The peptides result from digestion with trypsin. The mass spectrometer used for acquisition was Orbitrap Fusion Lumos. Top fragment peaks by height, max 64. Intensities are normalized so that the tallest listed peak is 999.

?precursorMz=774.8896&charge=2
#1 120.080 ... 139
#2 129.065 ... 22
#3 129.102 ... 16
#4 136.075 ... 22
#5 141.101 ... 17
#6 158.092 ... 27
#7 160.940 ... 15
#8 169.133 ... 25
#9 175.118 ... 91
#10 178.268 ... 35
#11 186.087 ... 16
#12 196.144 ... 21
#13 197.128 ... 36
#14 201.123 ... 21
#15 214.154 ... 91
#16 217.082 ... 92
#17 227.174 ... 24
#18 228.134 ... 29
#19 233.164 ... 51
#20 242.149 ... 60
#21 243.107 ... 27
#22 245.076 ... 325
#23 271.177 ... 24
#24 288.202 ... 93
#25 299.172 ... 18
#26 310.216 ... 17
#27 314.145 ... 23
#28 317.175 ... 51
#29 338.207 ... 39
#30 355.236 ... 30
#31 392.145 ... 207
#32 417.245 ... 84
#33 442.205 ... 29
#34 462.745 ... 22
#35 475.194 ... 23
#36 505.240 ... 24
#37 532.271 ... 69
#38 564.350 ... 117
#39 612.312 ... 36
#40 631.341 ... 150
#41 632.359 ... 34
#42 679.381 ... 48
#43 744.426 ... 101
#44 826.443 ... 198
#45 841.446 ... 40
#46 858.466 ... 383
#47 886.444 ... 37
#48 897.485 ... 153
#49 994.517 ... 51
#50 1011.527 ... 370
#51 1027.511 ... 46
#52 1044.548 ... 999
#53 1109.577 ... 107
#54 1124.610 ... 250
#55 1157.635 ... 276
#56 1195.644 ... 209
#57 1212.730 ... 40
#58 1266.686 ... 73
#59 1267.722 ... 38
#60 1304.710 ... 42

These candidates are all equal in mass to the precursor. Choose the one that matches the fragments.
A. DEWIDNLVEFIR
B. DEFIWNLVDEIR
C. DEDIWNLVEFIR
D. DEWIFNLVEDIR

B

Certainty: firm
Interpreted peaks: y1 = 175.118; y2 = 288.202; y3 = 417.245; y4 = 532.271; y5 = 631.341; y6 = 744.426; y7 = 858.466; y8 = 1044.548; y9 = 1157.635; y10 = 1304.710; b2 = 245.076; b3 = 392.145; y1-NH3 = 158.092; y2-NH3 = 271.177; y7-NH3 = 841.446; y8-NH3 = 1027.511; a2 = 217.082; internal NL = 228.134; imm(F) = 120.080
Likely interfering peptide: QIIISMGAGANAALNAFDYIIR (3+, m/z 774.75): b2 = 242.149; b3 = 355.236; y4 = 564.350; y5 = 679.381; y6 = 826.443; y7 = 897.485; y8 = 1011.527; y9 = 1124.610; y10 = 1195.644; y11 = 1266.686